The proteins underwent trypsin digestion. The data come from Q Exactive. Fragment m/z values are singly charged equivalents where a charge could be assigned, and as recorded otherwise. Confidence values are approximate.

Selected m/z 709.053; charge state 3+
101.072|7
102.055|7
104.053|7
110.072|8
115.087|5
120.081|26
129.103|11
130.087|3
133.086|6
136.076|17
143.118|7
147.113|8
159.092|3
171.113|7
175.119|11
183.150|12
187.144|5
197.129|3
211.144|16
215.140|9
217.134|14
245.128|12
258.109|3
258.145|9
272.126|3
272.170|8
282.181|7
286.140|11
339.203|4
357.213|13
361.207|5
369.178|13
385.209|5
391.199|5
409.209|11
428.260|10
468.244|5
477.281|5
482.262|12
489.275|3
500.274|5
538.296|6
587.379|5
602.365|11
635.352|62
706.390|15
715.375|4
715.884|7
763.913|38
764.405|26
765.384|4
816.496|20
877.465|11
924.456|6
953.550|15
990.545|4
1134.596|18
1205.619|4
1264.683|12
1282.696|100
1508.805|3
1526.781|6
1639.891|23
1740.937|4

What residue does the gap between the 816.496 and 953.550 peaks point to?
Subtraction gives 137.054, which matches the residue mass of histidine (H) (137.059).

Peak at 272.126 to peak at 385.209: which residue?
The gap equals 113.083 and corresponds to leucine or isoleucine (L/I), which has a residue mass of 113.084.

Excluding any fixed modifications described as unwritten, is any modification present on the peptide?
Yes, it is modified: deamidation on N2.

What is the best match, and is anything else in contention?
#1 VN(deam)GLTLPFPTMHTILLSNR | secure, 98%

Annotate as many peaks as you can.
{"104.053": "imm M", "110.072": "imm H", "120.081": "imm F", "143.118": "internal GL-CO", "171.113": "internal GL", "175.119": "y(1)", "183.150": "internal LP-CO", "187.144": "internal LT-CO", "197.129": "internal LT-H2O", "211.144": "internal LP", "215.140": "internal LT", "217.134": "internal PF-CO", "245.128": "internal PF", "272.126": "b(3)", "286.140": "internal N(deam)GL", "357.213": "a(4)", "385.209": "b(4)", "468.244": "b(5)-H2O", "477.281": "y(8)++", "489.275": "y(4)", "602.365": "y(5)", "706.390": "y(12)-H2O++", "715.375": "y(12)++", "763.913": "y(13)++", "816.496": "y(7)", "953.550": "y(8)", "1264.683": "y(11)-H2O", "1282.696": "y(11)", "1508.805": "y(13)-H2O", "1639.891": "y(14)", "1740.937": "y(15)"}

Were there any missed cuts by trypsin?
No missed sites.

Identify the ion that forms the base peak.
For m/z 1282.696, the assignment is y(11): the last 11 residues (PTMHTILLSNR), charge 1+.

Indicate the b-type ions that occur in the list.
b3 and b4.